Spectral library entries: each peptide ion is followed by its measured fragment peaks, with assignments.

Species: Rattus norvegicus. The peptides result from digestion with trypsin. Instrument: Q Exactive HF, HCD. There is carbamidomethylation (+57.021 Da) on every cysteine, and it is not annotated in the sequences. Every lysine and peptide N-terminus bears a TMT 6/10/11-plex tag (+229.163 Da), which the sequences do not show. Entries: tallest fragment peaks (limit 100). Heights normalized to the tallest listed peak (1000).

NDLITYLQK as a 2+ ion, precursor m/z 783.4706
101.071(44) immonium Q
110.072(91)
120.081(83)
133.044(98)
136.076(242) immonium Y
143.118(38)
169.134(34)
171.113(30)
173.150(33)
175.119(167)
175.157(36)
181.097(57)
197.129(44)
218.060(35)
228.135(32)
230.171(530) tag ion
248.181(84)
248.640(30)
275.080(87)
304.296(31)
306.161(51)
315.260(105)
326.173(34)
343.255(189)
344.213(65) b1
376.276(298) y1
433.299(55)
434.217(33)
456.338(63)
459.242(226) b2
460.240(34)
473.329(29)
504.337(106) y2
505.331(34)
529.836(38)
530.351(57)
547.303(132)
572.326(132) b3
575.369(68)
576.375(79)
579.371(35)
579.873(64)
604.384(31)
605.288(108)
606.298(44)
617.420(74) y3
643.398(38)
643.903(101)
662.333(42)
663.328(30)
668.421(58)
671.431(77)
677.368(29)
685.411(108) b4
704.361(278)
741.470(30)
742.456(26)
749.976(328)
750.980(1000)
756.513(39)
761.454(34)
763.377(83)
768.451(29) b5-H2O
773.963(49)
774.468(80) precursor-H2O 2+
774.961(106) precursor-NH3 2+
780.486(62) y4
786.460(72) b5
844.441(38)
861.506(44)
867.424(116)
868.427(130)
876.452(32)
877.466(39)
881.530(122) y5
931.515(30) b6-H2O
933.485(92)
935.478(51)
949.532(58) b6
993.592(49)
994.612(73) y6
995.603(31)
1020.511(106)
1021.522(132)
1044.600(28) b7-H2O
1062.617(60) b7
1091.555(121)
1092.559(121)
1107.704(72) y7
1141.498(143)
1142.503(177)
1157.701(36)
1158.728(48)
1190.657(33) b8
1222.704(38)
1342.820(46)
1407.801(86)
1408.813(138)
1410.812(127)
1412.796(41)
Certainty: confident, 99%